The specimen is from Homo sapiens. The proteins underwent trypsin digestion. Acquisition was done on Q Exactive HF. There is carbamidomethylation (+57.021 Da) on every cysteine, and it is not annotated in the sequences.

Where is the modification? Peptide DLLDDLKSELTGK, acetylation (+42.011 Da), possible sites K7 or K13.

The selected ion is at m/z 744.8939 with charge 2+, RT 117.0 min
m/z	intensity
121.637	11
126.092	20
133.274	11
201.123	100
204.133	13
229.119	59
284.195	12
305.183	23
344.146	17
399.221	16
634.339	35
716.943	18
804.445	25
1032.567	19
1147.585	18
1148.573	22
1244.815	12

The modification is placed on K7, which gives DLLDDLK(+42.01)SELTGK. The observation of y2 at 204.133, y3 at 305.183 and y6 at 634.339 is consistent with K7 and inconsistent with K13.

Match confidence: 0.99
Annotation:
ion	m/z
y2	204.133
y3	305.183
y6	634.339
y7	804.445
y9	1032.567
y10	1147.585
b2	229.119
a2	201.123
LK(+42.01) internal	284.195
LDD internal	344.146
DLK(+42.01) internal	399.221
immonium K(ac)-NH3	126.092